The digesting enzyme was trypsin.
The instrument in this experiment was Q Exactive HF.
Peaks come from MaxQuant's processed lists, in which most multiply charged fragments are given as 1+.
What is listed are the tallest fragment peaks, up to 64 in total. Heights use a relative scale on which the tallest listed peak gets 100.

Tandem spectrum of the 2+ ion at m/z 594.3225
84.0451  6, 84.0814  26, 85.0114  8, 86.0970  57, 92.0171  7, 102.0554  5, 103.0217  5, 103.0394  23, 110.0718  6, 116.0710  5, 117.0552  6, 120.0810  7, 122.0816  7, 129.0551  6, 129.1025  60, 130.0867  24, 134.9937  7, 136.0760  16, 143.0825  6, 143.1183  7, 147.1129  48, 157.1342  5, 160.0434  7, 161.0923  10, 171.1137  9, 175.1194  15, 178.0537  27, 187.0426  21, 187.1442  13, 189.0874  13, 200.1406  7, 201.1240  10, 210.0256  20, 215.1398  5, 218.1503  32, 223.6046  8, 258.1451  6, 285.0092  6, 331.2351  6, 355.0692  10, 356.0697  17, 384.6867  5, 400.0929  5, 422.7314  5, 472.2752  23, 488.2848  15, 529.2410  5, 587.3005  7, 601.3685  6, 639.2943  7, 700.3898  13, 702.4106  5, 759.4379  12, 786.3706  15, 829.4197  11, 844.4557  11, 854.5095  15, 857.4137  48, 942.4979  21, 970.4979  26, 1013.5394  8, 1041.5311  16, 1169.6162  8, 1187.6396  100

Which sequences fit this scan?
RNEELSGALAK
Certainty: 0.99
Could also be: n/a

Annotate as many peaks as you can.
p	1187.64
y1-H2O	129.10
imm L/I	86.10
y1	147.11
b8	857.41
y2	218.15
b9	970.50
imm K-NH3	84.08
y1-NH3	130.09
a9	942.50
b10	1041.53
b7	786.37
a8	829.42
y2-NH3	201.12
a10	1013.54
y2-H2O	200.14
y3	331.24
int LSG	258.15
imm E-H2O	84.05
imm E	102.06
b7-H2O 2+	384.69
b4	529.24

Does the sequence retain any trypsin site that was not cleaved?
It contains 1, located after R1.

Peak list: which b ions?
b4, b7, b8, b9 and b10.

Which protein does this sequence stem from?
Protein CASP (COY1, P34237, Saccharomyces cerevisiae), residues 255 to 265.

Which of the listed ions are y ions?
y1, y2 and y3.